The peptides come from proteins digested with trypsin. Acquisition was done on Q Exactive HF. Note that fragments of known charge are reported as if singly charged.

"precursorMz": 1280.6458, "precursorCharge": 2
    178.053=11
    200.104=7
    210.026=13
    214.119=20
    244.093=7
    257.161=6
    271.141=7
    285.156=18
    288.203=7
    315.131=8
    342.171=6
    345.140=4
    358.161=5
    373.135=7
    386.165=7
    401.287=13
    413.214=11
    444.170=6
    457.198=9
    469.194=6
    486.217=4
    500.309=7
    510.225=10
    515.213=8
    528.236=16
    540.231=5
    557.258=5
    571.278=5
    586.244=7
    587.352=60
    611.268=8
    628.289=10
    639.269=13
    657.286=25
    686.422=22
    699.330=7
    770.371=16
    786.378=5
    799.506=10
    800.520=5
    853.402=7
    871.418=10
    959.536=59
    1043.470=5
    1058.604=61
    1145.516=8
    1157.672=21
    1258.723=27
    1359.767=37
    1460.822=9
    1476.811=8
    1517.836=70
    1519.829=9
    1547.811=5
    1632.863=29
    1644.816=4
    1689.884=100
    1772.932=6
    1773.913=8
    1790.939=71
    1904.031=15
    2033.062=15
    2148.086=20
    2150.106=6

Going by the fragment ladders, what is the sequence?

Taking the precursor at m/z 1280.6458 with its charge of 2+, we get a neutral mass of 2559.277 Da.

y ions in order from the C-terminus, measured from water plus a proton (19.018):
y2 288.203: +269.185 = a gap (could be L/I + R, in either order)
y3 401.287: +113.084 = L/I
y ion 587.352: +186.065 = a gap (could be W, or A + D, or E + G, in either order)
y ion 686.422: +99.070 = V
y ion 799.506: +113.084 = L/I
y ion 959.536: +160.030 = C(+57.02)
y ion 1058.604: +99.068 = V
y ion 1157.672: +99.068 = V
y ion 1258.723: +101.051 = T
y ion 1359.767: +101.044 = T
y ion 1460.822: +101.055 = T
y ion 1517.836: +57.014 = G
y ion 1632.863: +115.027 = D
y ion 1689.884: +57.021 = G
y ion 1790.939: +101.055 = T
y ion 1904.031: +113.092 = L/I
y ion 2033.062: +129.031 = E
y ion 2148.086: +115.024 = D
Subtract the last y ion from the whole peptide (MH+): 412.20 = residues left unassigned

The b series is read from the N-terminus and starts from a proton (1.007):
b ion 214.119: +213.112 = a gap (could be G + R, or N + V, in either order)
b ion 285.156: +71.037 = A
b ion 413.214: +128.058 = Q
b ion 657.286: +244.072 = a gap (could be D + E, or M(+15.99) + P, in either order)
b ion 770.371: +113.085 = L/I
b ion 871.418: +101.047 = T
b ion 1043.470: +172.052 = a gap (could be D + G, in either order)

Sequence with mass gaps: <213.112>AQDELTGDGTTTVVC[Carbamidomethyl]LV<186.065>L<269.185>. Mass does not tell L from I, so L stands for either.

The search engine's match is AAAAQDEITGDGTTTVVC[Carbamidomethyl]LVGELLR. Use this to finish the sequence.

- AAA: calculated 213.111, observed 213.112
- GE: calculated 186.064, observed 186.065
- LR: calculated 269.185, observed 269.185
Total: 2559.285 Da calculated, 2559.277 Da from the precursor.

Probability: 99%
Assigned peaks: {"y2": 288.203, "y3": 401.287, "y5": 587.352, "y6": 686.422, "y7": 799.506, "y8": 959.536, "y9": 1058.604, "y10": 1157.672, "y11": 1258.723, "y12": 1359.767, "y13": 1460.822, "y14": 1517.836, "y15": 1632.863, "y16": 1689.884, "y17": 1790.939, "y18": 1904.031, "y19": 2033.062, "y20": 2148.086, "b3": 214.119, "b4": 285.156, "b5": 413.214, "b7": 657.286, "b8": 770.371, "b9": 871.418, "b11": 1043.470, "y17-H2O": 1772.932, "y17-NH3": 1773.913, "b7-H2O": 639.269, "b9-H2O": 853.402, "a4": 257.161, "AQ internal": 200.104, "QD internal": 244.093, "AAQ internal": 271.141, "AQD internal": 315.131, "DEI internal": 358.161, "QDE internal": 373.135, "AAQD internal": 386.165, "AQDE internal": 444.170, "QDEI internal": 486.217}